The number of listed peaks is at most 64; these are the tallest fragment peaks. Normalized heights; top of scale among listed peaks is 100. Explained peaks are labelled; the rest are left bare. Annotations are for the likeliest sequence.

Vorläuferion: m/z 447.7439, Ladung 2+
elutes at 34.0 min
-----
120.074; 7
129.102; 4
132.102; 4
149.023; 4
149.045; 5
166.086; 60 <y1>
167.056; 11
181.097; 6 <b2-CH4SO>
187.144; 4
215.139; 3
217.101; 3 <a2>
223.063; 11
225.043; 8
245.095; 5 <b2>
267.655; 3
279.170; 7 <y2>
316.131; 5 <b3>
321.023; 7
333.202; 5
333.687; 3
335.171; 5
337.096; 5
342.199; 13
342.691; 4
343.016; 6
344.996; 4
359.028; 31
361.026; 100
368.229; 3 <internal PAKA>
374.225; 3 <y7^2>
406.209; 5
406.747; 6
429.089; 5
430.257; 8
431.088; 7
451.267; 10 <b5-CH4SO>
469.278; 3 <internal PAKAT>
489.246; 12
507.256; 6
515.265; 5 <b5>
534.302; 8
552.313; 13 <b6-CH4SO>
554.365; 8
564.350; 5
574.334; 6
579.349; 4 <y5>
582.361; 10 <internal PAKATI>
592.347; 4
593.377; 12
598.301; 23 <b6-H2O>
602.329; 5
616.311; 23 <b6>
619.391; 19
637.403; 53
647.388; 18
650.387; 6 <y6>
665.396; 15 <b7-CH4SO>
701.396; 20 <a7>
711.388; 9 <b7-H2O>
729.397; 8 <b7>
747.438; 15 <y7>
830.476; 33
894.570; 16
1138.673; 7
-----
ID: M(ox)PAKATIF
Estimated confidence: secure, 99%
Runners-up: none close
Modified residues: oxidation on M1
Theoretical neutral mass: 893.4681 Da
Cleavages seen: 6 of 7
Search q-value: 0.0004
Species: Homo sapiens
Measured neutral mass: 893.473 Da

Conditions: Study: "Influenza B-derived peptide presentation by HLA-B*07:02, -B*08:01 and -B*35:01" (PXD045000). Organism(s): Homo sapiens. Sample conditions: strain: C1R.B*35:01; material: B-lymphoblastoid cells; genotype: transfected with HLA-B*35:01; treatment: uninfected; extract: HLA class I peptides immunopurified with W6/32 antibody; fraction: pool 9. Enzyme: none (no digestion step). What were the spectra measured on? Q Exactive.